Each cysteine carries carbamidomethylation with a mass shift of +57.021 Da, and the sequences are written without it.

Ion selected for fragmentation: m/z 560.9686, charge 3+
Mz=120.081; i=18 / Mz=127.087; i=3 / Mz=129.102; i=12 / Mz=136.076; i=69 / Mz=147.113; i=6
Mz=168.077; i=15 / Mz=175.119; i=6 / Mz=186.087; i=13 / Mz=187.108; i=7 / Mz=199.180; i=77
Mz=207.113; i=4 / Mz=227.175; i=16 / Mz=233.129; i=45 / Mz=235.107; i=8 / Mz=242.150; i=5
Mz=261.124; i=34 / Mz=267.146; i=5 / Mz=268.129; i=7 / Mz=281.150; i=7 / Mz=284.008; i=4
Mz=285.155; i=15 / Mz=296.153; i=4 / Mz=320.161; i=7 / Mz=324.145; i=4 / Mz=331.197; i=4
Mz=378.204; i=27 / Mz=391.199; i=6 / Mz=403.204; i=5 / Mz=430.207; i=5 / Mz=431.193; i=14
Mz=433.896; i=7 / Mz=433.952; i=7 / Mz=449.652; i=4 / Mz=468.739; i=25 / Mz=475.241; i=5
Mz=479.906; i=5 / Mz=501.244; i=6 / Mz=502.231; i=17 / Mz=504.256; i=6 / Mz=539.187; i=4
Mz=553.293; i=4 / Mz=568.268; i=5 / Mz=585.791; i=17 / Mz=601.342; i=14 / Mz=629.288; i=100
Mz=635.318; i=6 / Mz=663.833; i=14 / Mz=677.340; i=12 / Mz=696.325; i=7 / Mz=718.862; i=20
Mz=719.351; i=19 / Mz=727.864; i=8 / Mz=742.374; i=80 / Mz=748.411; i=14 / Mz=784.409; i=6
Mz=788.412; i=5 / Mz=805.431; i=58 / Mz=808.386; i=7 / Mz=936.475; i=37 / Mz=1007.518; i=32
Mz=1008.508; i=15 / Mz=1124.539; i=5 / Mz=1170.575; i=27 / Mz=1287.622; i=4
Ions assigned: y1 +K (147.113), y3 +PS (331.197), y5 +NR (601.342), y6 +F (748.411), y7 +G (805.431), y8 +M (936.475), y8^2+ (468.739), y9 +A (1007.518), y9^2+ (504.256), y10 +Y (1170.575), y10^2+ (585.791), y11^2+ +V (635.318), y12^2+ +G (663.833), y13^2+ +Q (727.864), y14^2+ +L (784.409), b2 +LL (227.175), y1-H2O (129.102), y7-NH3 (788.412), y13-H2O^2+ (718.862), y13-NH3^2+ (719.351), a2 (199.180), QG internal (186.087), YA-CO internal (207.113), YA internal (235.107), LQ internal (242.150), QGV internal (285.155), GVY internal (320.161), GVYA internal (391.199), GFNR internal (475.241), immonium F (120.081), immonium Y (136.076)
Sequence: LLQGVYAMGFNRPSK (near certain, 99%)
Chemical formula: C76H121N21O20S
Bonds covered: 12 of 14
Observed mass: 1679.884 Da
Residues the ladder does not order: N11-R12, P13-S14

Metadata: organism=Homo sapiens. The technique used to fragment the peptides was HCD.